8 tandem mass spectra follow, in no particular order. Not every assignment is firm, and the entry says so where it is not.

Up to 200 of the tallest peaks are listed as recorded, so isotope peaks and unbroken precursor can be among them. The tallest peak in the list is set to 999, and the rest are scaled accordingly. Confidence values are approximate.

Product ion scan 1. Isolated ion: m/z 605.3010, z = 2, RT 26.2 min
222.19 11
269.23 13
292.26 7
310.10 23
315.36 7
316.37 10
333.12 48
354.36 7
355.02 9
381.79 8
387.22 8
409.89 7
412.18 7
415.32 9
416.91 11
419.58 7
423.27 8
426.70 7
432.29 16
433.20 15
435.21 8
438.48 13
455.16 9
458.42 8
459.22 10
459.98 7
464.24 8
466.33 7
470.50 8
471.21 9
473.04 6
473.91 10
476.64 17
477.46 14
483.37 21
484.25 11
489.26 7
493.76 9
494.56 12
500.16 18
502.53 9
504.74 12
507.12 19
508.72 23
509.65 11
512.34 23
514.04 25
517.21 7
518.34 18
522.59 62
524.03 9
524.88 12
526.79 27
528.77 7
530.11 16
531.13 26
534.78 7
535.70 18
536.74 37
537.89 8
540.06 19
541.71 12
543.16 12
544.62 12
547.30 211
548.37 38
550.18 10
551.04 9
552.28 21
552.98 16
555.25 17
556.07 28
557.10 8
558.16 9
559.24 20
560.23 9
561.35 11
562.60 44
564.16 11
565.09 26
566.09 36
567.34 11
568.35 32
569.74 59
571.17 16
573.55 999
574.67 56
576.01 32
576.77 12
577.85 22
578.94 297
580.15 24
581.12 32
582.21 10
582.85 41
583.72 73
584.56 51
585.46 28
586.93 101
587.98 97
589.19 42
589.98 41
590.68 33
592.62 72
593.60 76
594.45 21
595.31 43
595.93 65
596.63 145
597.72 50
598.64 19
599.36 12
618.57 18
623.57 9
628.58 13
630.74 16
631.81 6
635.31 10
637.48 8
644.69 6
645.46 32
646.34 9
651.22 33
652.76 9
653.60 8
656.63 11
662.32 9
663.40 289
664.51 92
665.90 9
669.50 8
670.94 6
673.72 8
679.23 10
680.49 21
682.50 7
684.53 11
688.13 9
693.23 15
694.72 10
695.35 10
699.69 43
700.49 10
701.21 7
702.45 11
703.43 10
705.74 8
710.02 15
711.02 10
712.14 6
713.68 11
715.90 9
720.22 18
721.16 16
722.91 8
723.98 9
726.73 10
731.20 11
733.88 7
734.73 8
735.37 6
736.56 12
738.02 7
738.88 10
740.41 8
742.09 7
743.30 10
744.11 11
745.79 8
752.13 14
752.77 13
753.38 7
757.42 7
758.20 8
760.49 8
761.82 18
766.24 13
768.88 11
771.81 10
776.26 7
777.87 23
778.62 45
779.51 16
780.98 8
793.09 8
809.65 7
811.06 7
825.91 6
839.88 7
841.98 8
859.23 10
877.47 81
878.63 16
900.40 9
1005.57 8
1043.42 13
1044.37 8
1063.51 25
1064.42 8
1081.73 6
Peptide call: [Carbamidomethyl]-M[Oxidation]QVDPQKYK
Assignment confidence: more likely than not
Peak annotations: 310.10 is y2, 663.40 is y5, 877.47 is y7, 333.12 is b2, 547.30 is b4, 1063.51 is b8, 596.63 is precursor-H2O^2, 664.51 is y5 iso1, 878.63 is y7 iso1, 1064.42 is b8 iso1

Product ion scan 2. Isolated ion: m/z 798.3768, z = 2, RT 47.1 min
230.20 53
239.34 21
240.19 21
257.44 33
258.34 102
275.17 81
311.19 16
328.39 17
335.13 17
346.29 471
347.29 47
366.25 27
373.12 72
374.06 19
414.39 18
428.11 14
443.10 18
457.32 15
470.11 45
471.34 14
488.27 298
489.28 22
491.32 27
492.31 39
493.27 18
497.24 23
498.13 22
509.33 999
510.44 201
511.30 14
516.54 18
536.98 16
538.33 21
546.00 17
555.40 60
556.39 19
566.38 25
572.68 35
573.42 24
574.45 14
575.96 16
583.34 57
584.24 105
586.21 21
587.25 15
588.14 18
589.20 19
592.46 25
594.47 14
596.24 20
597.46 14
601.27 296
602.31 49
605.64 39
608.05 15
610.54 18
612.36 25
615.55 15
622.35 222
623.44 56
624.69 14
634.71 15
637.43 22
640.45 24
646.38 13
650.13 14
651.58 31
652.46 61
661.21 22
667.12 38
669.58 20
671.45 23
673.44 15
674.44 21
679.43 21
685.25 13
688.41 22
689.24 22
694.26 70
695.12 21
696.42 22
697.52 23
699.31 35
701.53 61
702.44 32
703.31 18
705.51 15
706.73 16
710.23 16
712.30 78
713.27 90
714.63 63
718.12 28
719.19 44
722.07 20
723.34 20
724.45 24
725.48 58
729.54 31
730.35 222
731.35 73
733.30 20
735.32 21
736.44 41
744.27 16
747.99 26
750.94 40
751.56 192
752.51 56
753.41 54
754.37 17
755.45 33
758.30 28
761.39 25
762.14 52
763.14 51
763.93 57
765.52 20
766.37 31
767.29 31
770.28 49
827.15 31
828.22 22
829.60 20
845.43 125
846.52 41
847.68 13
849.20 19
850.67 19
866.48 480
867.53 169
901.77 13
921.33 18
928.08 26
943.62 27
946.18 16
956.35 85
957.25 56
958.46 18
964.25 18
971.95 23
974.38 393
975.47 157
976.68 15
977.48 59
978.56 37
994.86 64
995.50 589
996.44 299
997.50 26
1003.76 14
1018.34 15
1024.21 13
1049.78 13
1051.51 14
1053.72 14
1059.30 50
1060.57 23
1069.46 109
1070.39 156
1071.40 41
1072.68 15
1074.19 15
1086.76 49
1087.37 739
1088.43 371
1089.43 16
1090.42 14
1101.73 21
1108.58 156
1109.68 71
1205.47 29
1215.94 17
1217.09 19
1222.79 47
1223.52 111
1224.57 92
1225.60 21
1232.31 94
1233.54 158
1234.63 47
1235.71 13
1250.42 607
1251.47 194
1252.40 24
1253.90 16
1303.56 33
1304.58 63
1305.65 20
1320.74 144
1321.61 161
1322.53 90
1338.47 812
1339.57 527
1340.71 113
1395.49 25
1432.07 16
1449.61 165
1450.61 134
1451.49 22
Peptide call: [Carbamidomethyl]-SIDDLEDELYAQK
Assignment confidence: more likely than not
Peak annotations: 275.17 is y2, 346.29 is y3, 509.33 is y4, 622.35 is y5, 751.56 is y6, 866.48 is y7, 995.50 is y8, 1108.58 is y9, 1223.52 is y10, 1338.47 is y11, 373.12 is b3, 488.27 is b4, 601.27 is b5, 730.35 is b6, 845.43 is b7, 974.38 is b8, 1087.37 is b9, 1250.42 is b10, 1321.61 is b11, 1449.61 is b12, 491.32 is y4-H2O, 492.31 is y4-NH3, 977.48 is y8-H2O, 240.19 is b2-H2O, 583.34 is b5-H2O, 584.24 is b5-NH3, 712.30 is b6-H2O, 956.35 is b8-H2O, 1069.46 is b9-H2O, 1303.56 is b11-H2O, 230.20 is a2, 374.06 is b3 iso1, 489.28 is b4 iso1, 493.27 is y4-NH3 iso1, 510.44 is y4 iso1, 602.31 is b5 iso1, 623.44 is y5 iso1, 731.35 is b6 iso1, 752.51 is y6 iso1, 846.52 is b7 iso1, 867.53 is y7 iso1, 957.25 is b8-H2O iso1, 975.47 is b8 iso1, 996.44 is y8 iso1, 1088.43 is b9 iso1, 1109.68 is y9 iso1, 1224.57 is y10 iso1, 1251.47 is b10 iso1, 1322.53 is b11 iso1, 1339.57 is y11 iso1, 1450.61 is b12 iso1

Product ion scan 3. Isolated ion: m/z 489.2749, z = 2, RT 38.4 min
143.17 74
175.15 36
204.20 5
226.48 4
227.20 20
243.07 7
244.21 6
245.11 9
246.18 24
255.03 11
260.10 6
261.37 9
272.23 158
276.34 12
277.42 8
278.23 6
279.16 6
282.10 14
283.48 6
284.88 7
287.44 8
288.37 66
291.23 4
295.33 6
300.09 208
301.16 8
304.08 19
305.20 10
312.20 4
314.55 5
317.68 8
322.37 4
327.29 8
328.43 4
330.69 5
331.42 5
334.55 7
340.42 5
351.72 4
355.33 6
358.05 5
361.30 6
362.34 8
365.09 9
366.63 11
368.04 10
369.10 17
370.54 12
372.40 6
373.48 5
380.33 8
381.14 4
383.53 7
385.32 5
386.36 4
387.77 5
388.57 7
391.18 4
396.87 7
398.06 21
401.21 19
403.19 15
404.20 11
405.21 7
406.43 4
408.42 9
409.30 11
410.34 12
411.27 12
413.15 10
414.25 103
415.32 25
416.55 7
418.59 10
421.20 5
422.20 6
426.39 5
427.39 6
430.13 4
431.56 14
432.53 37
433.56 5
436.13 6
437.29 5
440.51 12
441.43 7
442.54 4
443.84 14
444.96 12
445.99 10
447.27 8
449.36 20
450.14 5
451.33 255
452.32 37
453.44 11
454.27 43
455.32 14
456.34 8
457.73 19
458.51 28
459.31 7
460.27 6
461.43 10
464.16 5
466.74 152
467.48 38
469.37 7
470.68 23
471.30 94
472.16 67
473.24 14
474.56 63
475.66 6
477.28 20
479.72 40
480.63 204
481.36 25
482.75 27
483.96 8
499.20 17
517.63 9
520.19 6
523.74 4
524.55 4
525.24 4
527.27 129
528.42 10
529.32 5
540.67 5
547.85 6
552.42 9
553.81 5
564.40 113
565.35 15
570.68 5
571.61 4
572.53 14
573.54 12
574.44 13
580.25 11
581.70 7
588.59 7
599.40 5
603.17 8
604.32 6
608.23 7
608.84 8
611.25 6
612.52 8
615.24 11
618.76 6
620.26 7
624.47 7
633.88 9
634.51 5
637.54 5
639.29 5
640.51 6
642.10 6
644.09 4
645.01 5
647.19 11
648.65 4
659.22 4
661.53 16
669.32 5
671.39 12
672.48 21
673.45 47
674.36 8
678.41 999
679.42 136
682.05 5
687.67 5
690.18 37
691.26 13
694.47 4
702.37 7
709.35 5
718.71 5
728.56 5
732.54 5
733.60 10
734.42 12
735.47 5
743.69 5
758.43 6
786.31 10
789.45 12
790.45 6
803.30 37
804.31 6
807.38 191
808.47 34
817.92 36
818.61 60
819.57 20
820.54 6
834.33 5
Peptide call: [Carbamidomethyl]-IENIYLR
Assignment confidence: more likely than not
Peak annotations: 175.15 is y1, 288.37 is y2, 451.33 is y3, 564.40 is y4, 678.41 is y5, 807.38 is y6, 300.09 is b2, 414.25 is b3, 527.27 is b4, 690.18 is b5, 803.30 is b6, 672.48 is b5-H2O, 673.45 is b5-NH3, 143.17 is a1, 272.23 is a2, 415.32 is b3 iso1, 452.32 is y3 iso1, 528.42 is b4 iso1, 565.35 is y4 iso1, 674.36 is b5-NH3 iso1, 679.42 is y5 iso1, 691.26 is b5 iso1, 804.31 is b6 iso1, 808.47 is y6 iso1

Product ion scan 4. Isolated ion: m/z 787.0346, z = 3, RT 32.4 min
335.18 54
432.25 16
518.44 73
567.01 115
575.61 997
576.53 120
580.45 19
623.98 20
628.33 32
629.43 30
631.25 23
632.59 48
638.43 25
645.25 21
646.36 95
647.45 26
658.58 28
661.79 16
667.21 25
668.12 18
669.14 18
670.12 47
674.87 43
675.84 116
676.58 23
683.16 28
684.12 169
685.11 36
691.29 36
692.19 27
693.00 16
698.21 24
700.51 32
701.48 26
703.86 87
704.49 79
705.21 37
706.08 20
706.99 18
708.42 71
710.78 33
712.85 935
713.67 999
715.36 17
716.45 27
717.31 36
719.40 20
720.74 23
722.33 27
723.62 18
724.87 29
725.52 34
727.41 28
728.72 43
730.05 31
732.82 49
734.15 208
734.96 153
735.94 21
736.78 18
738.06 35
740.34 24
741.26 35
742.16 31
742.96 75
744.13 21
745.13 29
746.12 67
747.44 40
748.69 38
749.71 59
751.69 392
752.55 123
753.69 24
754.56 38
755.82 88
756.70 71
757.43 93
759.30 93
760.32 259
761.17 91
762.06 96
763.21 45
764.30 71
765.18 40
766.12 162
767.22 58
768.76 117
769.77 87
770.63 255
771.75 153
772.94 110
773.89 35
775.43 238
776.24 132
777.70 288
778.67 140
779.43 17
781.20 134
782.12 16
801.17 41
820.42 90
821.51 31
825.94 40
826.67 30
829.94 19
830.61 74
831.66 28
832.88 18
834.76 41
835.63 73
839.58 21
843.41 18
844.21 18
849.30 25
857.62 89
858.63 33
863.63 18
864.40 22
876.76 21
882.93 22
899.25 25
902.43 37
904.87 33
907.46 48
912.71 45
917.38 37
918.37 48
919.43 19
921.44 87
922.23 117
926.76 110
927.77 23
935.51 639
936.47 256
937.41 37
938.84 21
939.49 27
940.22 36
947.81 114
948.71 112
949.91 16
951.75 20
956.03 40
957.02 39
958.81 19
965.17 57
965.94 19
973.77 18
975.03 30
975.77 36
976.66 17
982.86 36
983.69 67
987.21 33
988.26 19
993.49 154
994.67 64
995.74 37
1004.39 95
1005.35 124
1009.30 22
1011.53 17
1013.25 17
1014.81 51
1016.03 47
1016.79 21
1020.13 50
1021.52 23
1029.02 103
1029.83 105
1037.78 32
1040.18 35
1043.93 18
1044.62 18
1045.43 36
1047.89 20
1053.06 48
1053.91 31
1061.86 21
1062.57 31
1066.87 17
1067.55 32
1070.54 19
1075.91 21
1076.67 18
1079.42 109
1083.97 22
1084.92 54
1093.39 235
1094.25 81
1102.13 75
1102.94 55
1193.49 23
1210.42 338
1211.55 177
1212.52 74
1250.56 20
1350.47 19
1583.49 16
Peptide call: [Carbamidomethyl]-YNISREDC[Carbamidomethyl]DRYALQSQQR
Assignment confidence: more likely than not
Peak annotations: 646.36 is y5, 759.30 is y6, 993.49 is y8, 575.61 is y9^2, 712.85 is y11^2, 770.63 is y12^2, 713.67 is y17^3, 335.18 is b2, 691.29 is b5, 820.42 is b6, 935.51 is b7, 1210.42 is b9, 684.12 is b10^2, 857.62 is b13^2, 921.44 is b14^2, 1029.02 is b16^2, 1093.39 is b17^2, 703.86 is y11-H2O^2, 781.20 is precursor-H2O^3, 647.45 is y5 iso1, 821.51 is b6 iso1, 936.47 is b7 iso1, 994.67 is y8 iso1, 1211.55 is b9 iso1

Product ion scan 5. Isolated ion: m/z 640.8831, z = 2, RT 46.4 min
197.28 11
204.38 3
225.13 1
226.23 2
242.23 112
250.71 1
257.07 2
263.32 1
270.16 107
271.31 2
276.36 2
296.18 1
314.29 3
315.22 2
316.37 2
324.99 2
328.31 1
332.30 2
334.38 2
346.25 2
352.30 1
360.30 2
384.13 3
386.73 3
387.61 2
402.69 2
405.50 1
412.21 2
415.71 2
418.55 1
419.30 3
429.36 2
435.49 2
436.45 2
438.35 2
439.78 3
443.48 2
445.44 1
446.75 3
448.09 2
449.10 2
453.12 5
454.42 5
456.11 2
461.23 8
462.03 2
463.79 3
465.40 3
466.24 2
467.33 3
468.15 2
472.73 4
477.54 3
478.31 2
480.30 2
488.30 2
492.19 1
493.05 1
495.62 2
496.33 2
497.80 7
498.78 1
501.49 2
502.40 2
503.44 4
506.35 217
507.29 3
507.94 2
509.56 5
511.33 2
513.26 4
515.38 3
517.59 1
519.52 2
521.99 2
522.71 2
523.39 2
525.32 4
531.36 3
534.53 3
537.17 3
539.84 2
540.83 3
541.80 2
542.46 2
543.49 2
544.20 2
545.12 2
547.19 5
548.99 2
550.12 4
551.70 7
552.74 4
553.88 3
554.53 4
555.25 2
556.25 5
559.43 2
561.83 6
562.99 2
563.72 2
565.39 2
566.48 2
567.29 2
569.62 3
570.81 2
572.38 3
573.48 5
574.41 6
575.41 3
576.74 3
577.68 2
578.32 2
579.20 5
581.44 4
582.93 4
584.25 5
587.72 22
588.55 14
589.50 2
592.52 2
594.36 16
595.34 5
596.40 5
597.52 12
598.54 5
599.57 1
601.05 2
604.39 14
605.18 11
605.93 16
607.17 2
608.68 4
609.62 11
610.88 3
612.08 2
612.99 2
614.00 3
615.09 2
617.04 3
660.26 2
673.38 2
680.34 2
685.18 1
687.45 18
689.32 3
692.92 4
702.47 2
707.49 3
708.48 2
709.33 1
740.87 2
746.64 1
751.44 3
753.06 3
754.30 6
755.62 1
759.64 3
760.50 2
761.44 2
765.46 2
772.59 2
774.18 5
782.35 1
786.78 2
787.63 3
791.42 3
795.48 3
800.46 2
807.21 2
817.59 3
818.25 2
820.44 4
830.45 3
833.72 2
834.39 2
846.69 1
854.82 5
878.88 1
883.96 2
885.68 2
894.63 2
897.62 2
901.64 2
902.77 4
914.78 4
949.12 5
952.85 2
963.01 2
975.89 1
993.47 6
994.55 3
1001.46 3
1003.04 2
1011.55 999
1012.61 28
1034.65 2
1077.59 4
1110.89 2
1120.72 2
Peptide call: [Carbamidomethyl]-IVPNILLEQGK
Assignment confidence: less likely
Peak annotations: 1011.55 is y9, 506.35 is y9^2, 270.16 is b2, 242.23 is a2, 1012.61 is y9 iso1

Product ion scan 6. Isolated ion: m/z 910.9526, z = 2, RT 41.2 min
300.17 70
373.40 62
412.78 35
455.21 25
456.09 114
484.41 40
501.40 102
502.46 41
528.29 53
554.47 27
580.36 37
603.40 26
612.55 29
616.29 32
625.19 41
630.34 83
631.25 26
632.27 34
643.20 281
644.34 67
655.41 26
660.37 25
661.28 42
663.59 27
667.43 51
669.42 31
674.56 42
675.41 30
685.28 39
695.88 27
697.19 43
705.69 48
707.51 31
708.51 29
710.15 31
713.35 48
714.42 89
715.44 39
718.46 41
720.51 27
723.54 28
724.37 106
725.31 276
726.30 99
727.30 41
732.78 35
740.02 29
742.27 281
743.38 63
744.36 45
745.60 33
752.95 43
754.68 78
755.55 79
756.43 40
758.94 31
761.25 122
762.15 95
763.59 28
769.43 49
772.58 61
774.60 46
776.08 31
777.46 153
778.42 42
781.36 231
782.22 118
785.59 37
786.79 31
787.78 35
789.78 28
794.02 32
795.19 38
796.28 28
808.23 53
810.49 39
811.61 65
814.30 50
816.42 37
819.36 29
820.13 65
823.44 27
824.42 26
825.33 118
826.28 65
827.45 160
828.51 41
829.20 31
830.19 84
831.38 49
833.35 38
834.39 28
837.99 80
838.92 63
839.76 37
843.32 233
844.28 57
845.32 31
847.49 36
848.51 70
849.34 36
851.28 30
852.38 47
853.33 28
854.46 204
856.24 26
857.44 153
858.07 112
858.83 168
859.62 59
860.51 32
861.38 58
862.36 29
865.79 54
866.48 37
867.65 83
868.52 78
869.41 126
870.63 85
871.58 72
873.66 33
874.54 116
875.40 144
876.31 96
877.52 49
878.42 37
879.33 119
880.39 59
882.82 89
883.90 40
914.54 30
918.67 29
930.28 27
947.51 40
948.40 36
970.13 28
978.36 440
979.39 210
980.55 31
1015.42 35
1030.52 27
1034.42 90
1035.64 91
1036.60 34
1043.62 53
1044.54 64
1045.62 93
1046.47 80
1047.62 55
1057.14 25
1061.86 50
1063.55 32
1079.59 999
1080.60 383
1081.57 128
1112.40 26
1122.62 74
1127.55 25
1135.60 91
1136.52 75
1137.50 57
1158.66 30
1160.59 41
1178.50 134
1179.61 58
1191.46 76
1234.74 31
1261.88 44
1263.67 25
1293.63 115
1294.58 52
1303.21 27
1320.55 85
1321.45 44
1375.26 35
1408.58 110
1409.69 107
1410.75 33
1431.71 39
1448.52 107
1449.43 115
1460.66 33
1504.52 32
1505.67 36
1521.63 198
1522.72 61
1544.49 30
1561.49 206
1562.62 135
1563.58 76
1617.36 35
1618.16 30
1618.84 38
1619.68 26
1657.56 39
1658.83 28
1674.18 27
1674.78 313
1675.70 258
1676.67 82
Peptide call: [Carbamidomethyl]-LELDDVTSNM[Oxidation]EQIIK
Assignment confidence: less likely
Could also be: LE[Carbamidomethyl]LDDVTSNM[Oxidation]EQIIK, less likely
The peaks do not settle the modification site.
Peak annotations, taking the likeliest candidate: 501.40 is y4, 630.34 is y5, 777.46 is y6, 978.36 is y8, 1079.59 is y9, 1178.50 is y10, 1293.63 is y11, 1408.58 is y12, 1521.63 is y13, 761.25 is y13^2, 300.17 is b2, 643.20 is b5, 742.27 is b6, 843.32 is b7, 930.28 is b8, 1191.46 is b10, 1320.55 is b11, 1448.52 is b12, 1561.49 is b13, 1674.78 is b14, 625.19 is b5-H2O, 724.37 is b6-H2O, 825.33 is b7-H2O, 502.46 is y4 iso1, 631.25 is y5 iso1, 644.34 is b5 iso1, 743.38 is b6 iso1, 778.42 is y6 iso1, 826.28 is b7-H2O iso1, 844.28 is b7 iso1, 979.39 is y8 iso1, 1080.60 is y9 iso1, 1179.61 is y10 iso1, 1294.58 is y11 iso1, 1321.45 is b11 iso1, 1409.69 is y12 iso1, 1449.43 is b12 iso1, 1522.72 is y13 iso1, 1562.62 is b13 iso1, 1675.70 is b14 iso1

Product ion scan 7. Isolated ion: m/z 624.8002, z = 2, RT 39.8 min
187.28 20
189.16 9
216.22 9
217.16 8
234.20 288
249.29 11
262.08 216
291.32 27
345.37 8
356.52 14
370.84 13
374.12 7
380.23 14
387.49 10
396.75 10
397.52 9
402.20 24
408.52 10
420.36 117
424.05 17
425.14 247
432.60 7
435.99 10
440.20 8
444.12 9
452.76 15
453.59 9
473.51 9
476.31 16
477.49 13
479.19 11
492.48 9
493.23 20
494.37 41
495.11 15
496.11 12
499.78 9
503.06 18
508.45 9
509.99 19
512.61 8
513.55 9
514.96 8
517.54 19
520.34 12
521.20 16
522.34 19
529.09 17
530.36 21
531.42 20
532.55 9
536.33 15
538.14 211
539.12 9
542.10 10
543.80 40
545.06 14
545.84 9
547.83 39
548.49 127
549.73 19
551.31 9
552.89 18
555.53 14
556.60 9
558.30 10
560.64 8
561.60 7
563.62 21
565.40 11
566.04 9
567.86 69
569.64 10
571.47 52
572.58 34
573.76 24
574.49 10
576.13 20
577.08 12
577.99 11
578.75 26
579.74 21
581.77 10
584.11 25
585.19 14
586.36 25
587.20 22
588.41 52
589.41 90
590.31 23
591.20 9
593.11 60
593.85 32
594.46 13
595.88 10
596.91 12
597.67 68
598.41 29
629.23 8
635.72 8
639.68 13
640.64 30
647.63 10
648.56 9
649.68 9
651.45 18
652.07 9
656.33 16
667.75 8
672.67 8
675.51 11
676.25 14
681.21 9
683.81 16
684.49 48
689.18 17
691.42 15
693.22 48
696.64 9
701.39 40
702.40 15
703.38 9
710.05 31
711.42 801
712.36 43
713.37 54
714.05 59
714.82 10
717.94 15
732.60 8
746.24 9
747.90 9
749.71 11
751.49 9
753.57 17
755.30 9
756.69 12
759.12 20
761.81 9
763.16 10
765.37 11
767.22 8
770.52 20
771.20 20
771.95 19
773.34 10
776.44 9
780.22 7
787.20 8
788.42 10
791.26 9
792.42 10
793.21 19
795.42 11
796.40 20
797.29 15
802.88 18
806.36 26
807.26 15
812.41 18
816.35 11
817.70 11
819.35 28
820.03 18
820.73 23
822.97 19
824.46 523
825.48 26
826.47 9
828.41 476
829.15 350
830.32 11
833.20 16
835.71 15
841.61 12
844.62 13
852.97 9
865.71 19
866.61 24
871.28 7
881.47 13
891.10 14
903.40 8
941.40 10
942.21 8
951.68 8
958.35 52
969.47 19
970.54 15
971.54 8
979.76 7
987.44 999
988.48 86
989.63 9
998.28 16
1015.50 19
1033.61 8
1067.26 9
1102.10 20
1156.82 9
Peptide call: [Carbamidomethyl]-GFYIYQEGSK
Assignment confidence: highly likely
Molecular formula: C58H81N13O18
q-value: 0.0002
From protein: Trifunctional enzyme subunit alpha, mitochondrial (Hadha, Q8BMS1)
Organism: Mus musculus
Peak annotations: 234.20 is y2, 291.32 is y3, 420.36 is y4, 548.49 is y5, 711.42 is y6, 824.46 is y7, 987.44 is y8, 494.37 is y8^2, 567.86 is y9^2, 262.08 is b2, 425.14 is b3, 538.14 is b4, 701.39 is b5, 829.15 is b6, 958.35 is b7, 402.20 is y4-H2O, 530.36 is y5-H2O, 693.22 is y6-H2O, 806.36 is y7-H2O, 539.12 is b4 iso1, 702.40 is b5 iso1, 712.36 is y6 iso1, 807.26 is y7-H2O iso1, 825.48 is y7 iso1, 830.32 is b6 iso1, 988.48 is y8 iso1

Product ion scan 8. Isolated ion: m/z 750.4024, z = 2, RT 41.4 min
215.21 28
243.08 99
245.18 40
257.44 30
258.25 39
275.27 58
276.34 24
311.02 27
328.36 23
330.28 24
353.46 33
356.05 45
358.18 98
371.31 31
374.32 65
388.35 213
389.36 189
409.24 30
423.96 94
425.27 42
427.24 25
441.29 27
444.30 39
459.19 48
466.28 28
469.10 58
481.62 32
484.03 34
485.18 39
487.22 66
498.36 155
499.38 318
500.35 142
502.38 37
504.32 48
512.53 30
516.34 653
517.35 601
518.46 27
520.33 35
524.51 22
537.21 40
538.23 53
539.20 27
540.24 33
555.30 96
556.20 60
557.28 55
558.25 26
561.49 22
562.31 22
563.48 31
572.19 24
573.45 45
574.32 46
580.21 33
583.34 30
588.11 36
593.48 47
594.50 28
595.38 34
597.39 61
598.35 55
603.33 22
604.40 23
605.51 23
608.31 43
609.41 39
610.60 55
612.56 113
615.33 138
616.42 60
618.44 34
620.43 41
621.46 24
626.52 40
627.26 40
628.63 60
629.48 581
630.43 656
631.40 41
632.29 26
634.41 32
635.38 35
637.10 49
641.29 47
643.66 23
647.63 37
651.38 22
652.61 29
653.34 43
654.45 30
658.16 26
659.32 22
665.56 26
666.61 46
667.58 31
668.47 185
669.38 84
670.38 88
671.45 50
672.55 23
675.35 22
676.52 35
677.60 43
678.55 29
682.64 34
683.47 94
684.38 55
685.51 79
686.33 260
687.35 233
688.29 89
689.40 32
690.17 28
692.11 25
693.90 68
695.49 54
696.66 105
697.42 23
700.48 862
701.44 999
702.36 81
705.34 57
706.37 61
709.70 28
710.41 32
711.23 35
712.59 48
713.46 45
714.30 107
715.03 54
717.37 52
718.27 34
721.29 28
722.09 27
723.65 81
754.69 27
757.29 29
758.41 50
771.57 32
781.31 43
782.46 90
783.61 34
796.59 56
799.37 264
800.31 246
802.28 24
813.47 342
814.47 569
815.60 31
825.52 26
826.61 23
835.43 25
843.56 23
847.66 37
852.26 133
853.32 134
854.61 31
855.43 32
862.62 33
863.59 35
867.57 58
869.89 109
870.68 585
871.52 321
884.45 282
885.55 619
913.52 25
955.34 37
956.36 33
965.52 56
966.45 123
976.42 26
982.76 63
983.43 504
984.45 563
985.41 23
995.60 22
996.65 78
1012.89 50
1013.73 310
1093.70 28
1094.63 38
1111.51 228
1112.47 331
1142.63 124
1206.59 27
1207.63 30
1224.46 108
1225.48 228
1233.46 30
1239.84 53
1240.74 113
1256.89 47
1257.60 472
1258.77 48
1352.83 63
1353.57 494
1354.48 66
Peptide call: IEDEQALALQ[Deamidated]LQK
Assignment confidence: about even
Could also be: IEDEQALALQLQ[Deamidated]K, less likely
The peaks do not settle the modification site.
From protein: Myosin-6 (Myh6, Q02566)
Organism: Mus musculus
Peak annotations, taking the likeliest candidate: 275.27 is y2, 388.35 is y3, 630.43 is y5, 701.44 is y6, 814.47 is y7, 885.55 is y8, 1013.73 is y9, 1142.63 is y10, 1257.60 is y11, 629.48 is y11^2, 243.08 is b2, 358.18 is b3, 487.22 is b4, 615.33 is b5, 686.33 is b6, 799.37 is b7, 983.43 is b9, 1112.47 is b10, 1225.48 is b11, 1353.57 is b12, 499.38 is y4-H2O, 1240.74 is y11-NH3, 782.46 is b7-NH3, 853.32 is b8-NH3, 965.52 is b9-H2O, 966.45 is b9-NH3, 1207.63 is b11-H2O, 500.35 is y4-H2O iso1, 616.42 is b5 iso1, 631.40 is y5 iso1, 702.36 is y6 iso1, 783.61 is b7-NH3 iso1, 815.60 is y7 iso1, 1258.77 is y11 iso1, 1354.48 is b12 iso1

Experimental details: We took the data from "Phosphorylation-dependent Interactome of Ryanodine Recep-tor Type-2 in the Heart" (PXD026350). organism=Mus musculus. The study maps proteins that bind the cardiac ryanodine receptor RyR2 in mouse ventricles and asks how phosphorylation at serine 2814 changes these interactions. Wild-type ventricular lysates were pulled down with anti-RyR2 antibody, IgG isotype control or beads only. Parallel anti-RyR2 pull-downs were done from wild-type, S2814A (non-phosphorylatable) and S2814D (phosphomimetic) knock-in mice. Ventricular lysates immunoprecipitated (anti-RyR2, IgG or beads only) on Protein G agarose, SDS-PAGE, lanes cut into 10 slices, in-gel digestion; nanoLC-MS/MS on LTQ Orbitrap Discovery; MaxQuant LFQ and Proteome Discoverer PSM counts. Sample conditions: material: heart ventricle lysate; treatment: no antibody (beads only). Proteins were subjected to digestion with trypsin. The spectra come from LTQ Orbitrap Discovery, and fragmentation was by CID. Fragment masses are of low resolution, good to about 0.5 m/z.